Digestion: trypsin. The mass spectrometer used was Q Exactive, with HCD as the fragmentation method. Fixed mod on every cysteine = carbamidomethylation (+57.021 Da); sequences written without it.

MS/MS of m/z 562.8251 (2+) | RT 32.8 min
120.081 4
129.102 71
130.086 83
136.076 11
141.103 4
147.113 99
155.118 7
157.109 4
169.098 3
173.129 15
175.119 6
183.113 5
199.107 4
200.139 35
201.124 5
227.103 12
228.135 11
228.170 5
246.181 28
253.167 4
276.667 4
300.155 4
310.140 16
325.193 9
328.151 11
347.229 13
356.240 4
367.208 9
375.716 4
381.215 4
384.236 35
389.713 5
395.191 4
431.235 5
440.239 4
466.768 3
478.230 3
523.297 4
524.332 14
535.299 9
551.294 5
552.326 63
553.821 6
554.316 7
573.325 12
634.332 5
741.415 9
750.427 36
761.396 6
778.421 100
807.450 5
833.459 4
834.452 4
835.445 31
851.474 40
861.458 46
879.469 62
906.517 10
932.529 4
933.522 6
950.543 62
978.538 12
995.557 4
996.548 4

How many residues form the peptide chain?
Length: 10 residues.

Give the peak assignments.
778.421 is b7; 147.113 is y1; 130.086 is y1-NH3; 129.102 is y1-H2O; 552.326 is b5; 950.543 is a9; 879.469 is b8; 861.458 is b8-H2O; 851.474 is a8; 750.427 is a7; 200.139 is a2; 384.236 is b3; 246.181 is y2; 310.140 is int(PET-H2O); 173.129 is int(TV-CO); 524.332 is a5; 347.229 is y3; 227.103 is int(PE); 978.538 is b9; 573.325 is y5; 228.135 is b2; 328.151 is int(PET); 741.415 is y7; 325.193 is b6 2+; 535.299 is b5-NH3; 367.208 is b3-NH3; 554.316 is precursor-NH3 2+; 761.396 is b7-NH3; 553.821 is precursor-H2O 2+; 228.170 is y2-H2O; 431.235 is b8-H2O 2+; 183.113 is int(TV-H2O); 389.713 is b7 2+; 201.124 is int(TV); 356.240 is a3; 141.103 is int(PA-CO); 199.107 is int(PE-CO); 395.191 is int(PAPE); 276.667 is b5 2+; 440.239 is b8 2+; 169.098 is int(PA)

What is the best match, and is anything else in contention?
  NIRPAPETVK (99%)

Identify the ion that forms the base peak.
The ion b7 gives the peak at m/z 778.421; it corresponds to the first 7 residues (NIRPAPE), charge 1+.